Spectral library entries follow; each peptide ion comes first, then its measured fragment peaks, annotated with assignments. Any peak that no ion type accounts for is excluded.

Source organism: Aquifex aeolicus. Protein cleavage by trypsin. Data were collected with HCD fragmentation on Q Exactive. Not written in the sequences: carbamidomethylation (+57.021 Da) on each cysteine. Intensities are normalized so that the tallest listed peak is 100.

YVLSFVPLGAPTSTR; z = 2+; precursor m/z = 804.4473
175.119, 3 y1; 201.123, 6 int(LS); 219.149, 2 int(FV-CO);
226.118, 3 int(GAP); 235.108, 2 int(SF); 235.144, 12 a2;
247.145, 2 int(FV); 263.139, 16 b2; 330.181, 6 int(LSF-H2O);
334.176, 3 int(SFV); 348.192, 3 int(LSF); 376.227, 2 b3;
445.247, 4 b4-H2O; 450.250, 3 y9++; 463.257, 2 b4;
561.299, 4 y5; 582.330, 2 a5; 592.313, 4 b5-H2O;
610.325, 3 b5; 632.339, 2 y6; 689.359, 6 y7;
802.434, 3 y8; 881.490, 2 y9-H2O; 882.467, 3 y9-NH3;
899.493, 100 y9; 998.562, 17 y10; 1145.630, 8 y11;
1232.658, 15 y12; 1345.748, 6 y13
Probability correct: 0.90

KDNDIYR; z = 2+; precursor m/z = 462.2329
175.119, 28 y1; 226.118, 8 b2-H2O; 227.102, 6 b2-NH3;
244.129, 7 b2; 338.182, 9 y2; 451.265, 31 y3;
453.719, 35 parent-NH3++; 566.294, 12 y4; 680.334, 45 y5;
778.343, 9 y6-NH3; 795.364, 100 y6
Probability correct: 0.99

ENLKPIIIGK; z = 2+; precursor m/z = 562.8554
171.112, 9 int(IG); 186.123, 18 y2-H2O; 187.109, 9 y2-NH3;
204.134, 84 y2; 211.144, 20 int(PI); 226.082, 25 b2-H2O;
227.066, 9 b2-NH3; 242.186, 17 int(LK); 244.093, 46 b2;
317.218, 42 y3; 324.227, 26 int(PII); 357.179, 10 b3;
430.301, 13 y4; 437.312, 18 int(PIII); 553.849, 53 parent-H2O++;
640.439, 100 y6; 677.394, 14 b6-H2O; 695.411, 12 b6;
768.531, 29 y7; 790.489, 14 b7-H2O; 808.493, 16 b7;
881.612, 19 y8; 903.560, 16 b8-H2O
Probability correct: 0.99

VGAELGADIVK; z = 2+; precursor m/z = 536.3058
157.097, 59 b2; 171.113, 7 int(LG); 173.092, 13 int(AE-CO);
201.087, 17 int(AE); 215.138, 3 int(EL-CO); 225.123, 3 int(EL-H2O);
228.134, 33 b3; 243.134, 4 int(EL); 244.092, 7 int(GAD);
246.181, 17 y2; 258.108, 24 int(GAE); 314.170, 3 int(AEL);
329.182, 18 a4; 339.166, 5 b4-H2O; 357.176, 41 b4;
359.265, 12 y3; 371.191, 10 int(GAEL); 442.266, 13 a5;
470.263, 8 b5; 474.293, 8 y4; 527.300, 3 parent-H2O++;
545.327, 10 y5; 602.350, 100 y6; 713.342, 6 b8;
715.434, 75 y7; 826.459, 13 y8-H2O; 844.476, 32 y8;
915.513, 27 y9; 972.534, 80 y10
Probability correct: 0.99

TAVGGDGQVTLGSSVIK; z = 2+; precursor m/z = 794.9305
173.092, 100 b2; 260.198, 18 y2; 272.161, 22 b3;
311.175, 13 b4-H2O; 329.146, 16 int(VGGD); 368.192, 18 b5-H2O;
533.328, 17 y5; 590.350, 67 y6; 703.433, 30 y7;
708.881, 17 y15++; 804.482, 91 y8; 903.552, 58 y9;
1088.634, 38 y11; 1260.674, 21 y13; 1317.715, 95 y14
Probability correct: 0.99

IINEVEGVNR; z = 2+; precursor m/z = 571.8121
175.119, 7 y1; 199.181, 54 a2; 216.098, 4 int(NE-CO);
226.082, 3 int(NE-H2O); 227.175, 15 b2; 228.134, 6 int(IN);
244.093, 12 int(NE); 289.162, 4 y2; 341.218, 10 b3;
343.162, 4 int(NEV); 357.174, 4 int(INE); 445.251, 19 y4;
456.245, 3 int(INEV); 470.258, 7 b4; 556.282, 3 y5-H2O;
574.294, 35 y5; 673.364, 37 y6; 784.401, 5 y7-H2O;
916.448, 100 y8; 1012.503, 3 y9-NH3; 1029.526, 18 y9
Probability correct: 0.99